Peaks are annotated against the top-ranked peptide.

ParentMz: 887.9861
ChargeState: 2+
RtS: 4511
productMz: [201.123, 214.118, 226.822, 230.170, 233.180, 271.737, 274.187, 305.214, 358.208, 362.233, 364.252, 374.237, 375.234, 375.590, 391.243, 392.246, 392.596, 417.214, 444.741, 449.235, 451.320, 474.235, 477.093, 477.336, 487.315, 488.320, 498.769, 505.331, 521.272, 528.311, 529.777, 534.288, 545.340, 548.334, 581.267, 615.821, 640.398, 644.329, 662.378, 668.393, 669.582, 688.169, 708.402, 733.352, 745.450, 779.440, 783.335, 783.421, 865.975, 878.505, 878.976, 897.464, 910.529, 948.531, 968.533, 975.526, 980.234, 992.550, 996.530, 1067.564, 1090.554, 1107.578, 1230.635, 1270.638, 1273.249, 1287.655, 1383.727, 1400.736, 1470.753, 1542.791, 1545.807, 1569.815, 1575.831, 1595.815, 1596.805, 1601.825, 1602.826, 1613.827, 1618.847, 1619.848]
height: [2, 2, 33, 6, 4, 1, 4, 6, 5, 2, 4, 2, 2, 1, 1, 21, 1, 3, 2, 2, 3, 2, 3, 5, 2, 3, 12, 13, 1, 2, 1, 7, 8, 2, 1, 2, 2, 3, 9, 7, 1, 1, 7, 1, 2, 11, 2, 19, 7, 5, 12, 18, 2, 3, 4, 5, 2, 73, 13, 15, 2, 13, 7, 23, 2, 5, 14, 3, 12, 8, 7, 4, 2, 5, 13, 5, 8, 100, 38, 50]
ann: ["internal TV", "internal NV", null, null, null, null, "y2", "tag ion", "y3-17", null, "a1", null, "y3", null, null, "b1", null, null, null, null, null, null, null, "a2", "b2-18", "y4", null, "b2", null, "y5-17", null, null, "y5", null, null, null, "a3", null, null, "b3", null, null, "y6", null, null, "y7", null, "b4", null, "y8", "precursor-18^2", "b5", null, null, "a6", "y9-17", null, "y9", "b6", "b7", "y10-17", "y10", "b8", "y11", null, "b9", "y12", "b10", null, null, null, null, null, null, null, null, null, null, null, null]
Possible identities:
  (tmtpro)-SIYDNVAYGLTVR (99%)
Elemental formula: C74[13C]7H128N18[15N]2O24
Precursor mass error: -0.5 ppm
Share of listed intensity explained: 47%
Bond coverage: 11 of 12
Neutral mass: 1773.958 Da
Residues the ladder does not order: V12-R13

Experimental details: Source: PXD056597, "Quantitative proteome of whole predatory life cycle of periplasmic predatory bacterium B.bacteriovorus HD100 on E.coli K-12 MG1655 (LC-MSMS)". The origin of the sample is Bdellovibrio bacteriovorus HD100. Sample details: strain: HD100 and K-12 MG1655; material: cell pellet; genotype: wild type; medium: Ca/HEPES buffer. Digested with trypsin. The data come from Orbitrap Fusion Lumos.